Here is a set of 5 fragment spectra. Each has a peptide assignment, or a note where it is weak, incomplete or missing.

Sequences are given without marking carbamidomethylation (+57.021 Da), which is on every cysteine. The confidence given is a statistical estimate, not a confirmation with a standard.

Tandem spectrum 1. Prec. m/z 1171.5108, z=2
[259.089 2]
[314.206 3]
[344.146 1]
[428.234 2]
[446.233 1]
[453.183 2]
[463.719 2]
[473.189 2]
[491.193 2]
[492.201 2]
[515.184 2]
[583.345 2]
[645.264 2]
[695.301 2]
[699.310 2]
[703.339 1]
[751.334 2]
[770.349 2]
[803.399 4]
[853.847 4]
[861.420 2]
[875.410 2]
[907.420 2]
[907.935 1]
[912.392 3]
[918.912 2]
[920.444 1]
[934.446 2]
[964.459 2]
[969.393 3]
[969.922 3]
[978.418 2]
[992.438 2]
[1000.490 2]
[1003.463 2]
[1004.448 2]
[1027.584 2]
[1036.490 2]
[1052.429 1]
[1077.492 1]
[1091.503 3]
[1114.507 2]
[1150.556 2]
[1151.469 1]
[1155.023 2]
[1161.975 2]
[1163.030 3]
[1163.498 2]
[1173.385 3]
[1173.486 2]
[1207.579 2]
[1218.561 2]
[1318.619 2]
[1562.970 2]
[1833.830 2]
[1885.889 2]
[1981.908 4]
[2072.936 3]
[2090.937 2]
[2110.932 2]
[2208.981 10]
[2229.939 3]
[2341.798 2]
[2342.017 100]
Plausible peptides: none found

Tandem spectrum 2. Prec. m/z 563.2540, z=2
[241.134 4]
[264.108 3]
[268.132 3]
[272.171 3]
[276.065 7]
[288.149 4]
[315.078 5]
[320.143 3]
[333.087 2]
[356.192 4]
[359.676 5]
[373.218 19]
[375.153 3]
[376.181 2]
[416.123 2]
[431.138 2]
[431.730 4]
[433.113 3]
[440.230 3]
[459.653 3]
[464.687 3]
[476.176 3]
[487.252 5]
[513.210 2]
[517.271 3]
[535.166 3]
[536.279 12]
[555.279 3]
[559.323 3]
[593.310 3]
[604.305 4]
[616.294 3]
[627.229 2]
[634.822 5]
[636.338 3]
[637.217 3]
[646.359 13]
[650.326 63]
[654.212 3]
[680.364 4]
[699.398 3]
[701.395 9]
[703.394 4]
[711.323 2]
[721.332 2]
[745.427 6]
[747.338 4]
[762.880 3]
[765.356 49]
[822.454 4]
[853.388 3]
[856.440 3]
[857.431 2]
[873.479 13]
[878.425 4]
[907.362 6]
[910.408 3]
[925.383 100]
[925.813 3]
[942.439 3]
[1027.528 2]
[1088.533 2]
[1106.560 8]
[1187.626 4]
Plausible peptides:
1) TVCN[Deamidated]GGYTPR, 0.99
Identified fragments: 272.171 y2, 276.065 int. CN[Deamidated], 288.149 y5-18^2+, 333.087 int. CN[Deamidated]G, 356.192 y3-17, 373.218 y3, 476.176 b4, 536.279 y4, 593.310 y5, 650.326 y6, 747.338 y7-18, 765.356 y7, 907.362 y8-18, 925.383 y8

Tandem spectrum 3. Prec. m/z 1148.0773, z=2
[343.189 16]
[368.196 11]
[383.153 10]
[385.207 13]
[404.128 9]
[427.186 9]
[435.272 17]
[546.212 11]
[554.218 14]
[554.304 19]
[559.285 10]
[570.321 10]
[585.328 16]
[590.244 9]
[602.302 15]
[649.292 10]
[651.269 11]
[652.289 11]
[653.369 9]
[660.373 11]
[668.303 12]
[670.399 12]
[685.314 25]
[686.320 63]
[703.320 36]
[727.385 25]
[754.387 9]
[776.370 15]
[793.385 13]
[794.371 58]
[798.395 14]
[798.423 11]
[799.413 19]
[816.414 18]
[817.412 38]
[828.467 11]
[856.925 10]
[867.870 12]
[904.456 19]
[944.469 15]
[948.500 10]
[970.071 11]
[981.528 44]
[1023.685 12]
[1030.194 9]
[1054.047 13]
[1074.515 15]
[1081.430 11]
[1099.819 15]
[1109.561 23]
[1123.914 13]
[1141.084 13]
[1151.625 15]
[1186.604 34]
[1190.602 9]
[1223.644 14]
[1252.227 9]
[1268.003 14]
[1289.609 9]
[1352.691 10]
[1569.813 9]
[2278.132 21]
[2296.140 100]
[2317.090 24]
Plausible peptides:
1) GDQTSTIIQELEPGVEYFIR, 0.75
Identified fragments: 435.272 y3, 590.244 b6, 685.314 b7-18, 703.320 b7, 727.385 y5, 798.395 b8-18, 816.414 b8, 944.469 b9, 1109.561 y9, 1186.604 b11

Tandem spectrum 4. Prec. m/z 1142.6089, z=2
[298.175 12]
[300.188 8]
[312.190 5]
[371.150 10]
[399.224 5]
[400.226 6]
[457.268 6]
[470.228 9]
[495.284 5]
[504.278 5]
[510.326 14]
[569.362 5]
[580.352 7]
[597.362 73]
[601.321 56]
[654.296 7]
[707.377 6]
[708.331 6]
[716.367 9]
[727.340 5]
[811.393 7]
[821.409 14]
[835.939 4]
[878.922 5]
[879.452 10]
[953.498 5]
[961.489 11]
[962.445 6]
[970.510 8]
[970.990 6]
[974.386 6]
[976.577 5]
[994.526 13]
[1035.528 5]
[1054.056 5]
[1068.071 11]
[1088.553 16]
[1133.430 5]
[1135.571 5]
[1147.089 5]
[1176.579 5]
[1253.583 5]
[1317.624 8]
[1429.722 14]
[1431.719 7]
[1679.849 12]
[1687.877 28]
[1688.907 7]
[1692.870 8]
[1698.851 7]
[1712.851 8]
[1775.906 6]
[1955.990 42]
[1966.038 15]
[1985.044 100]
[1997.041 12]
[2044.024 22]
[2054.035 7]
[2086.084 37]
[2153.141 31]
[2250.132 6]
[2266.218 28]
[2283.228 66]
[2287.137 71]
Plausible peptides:
1) VVTPLSPPTNLHLEANPDTGVL, 0.55
Identified fragments: 298.175 int. VTP, 300.188 b3, 312.190 int. TPL, 399.224 int. TPLS, 470.228 int. PDTGV, 510.326 b5, 597.362 b6, 601.321 y6, 835.939 y16-17^2+, 879.452 y17-17^2+, 1068.071 b21-18^2+, 1687.877 y16, 1985.044 y19, 1997.041 b19, 2054.035 b20, 2086.084 y20, 2153.141 b21

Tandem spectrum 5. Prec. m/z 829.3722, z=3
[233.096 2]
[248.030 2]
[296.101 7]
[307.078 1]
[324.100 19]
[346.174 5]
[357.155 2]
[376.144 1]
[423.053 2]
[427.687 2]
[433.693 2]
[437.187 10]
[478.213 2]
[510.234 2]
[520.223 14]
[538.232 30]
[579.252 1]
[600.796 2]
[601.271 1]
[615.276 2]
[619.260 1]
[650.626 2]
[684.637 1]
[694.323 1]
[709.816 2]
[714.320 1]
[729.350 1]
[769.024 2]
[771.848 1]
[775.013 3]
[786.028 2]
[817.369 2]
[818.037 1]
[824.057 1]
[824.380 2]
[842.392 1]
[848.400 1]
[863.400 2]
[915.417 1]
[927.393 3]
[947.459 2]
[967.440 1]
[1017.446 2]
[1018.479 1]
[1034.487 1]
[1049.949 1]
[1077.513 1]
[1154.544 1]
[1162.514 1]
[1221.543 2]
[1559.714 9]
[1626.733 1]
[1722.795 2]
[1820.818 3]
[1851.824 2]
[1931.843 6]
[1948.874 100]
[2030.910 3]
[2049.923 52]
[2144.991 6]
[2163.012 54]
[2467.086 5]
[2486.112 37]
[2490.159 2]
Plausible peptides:
1) YCLTPEYPELGEPAHNHHAHN, 0.99
Identified fragments: 324.100 b2, 433.693 y7^2+, 437.187 b3, 478.213 y4, 520.223 b4-18, 538.232 b4, 615.276 y5, 694.323 int. PAHNHH, 729.350 int. PEYPEL, 771.848 y14-17^2+, 775.013 y20^3+, 927.393 b7, 1017.446 y9-17, 1559.714 y14, 1722.795 y15, 1851.824 y16, 1931.843 y17-17, 1948.874 y17, 2049.923 y18, 2144.991 y19-18, 2163.012 y19, 2486.112 precursor

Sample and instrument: The sample is from Homo sapiens. Enzyme: trypsin. The measurements were made on timsTOF Pro. Where isotope peaks gave a fragment's charge, it was converted to its singly charged m/z.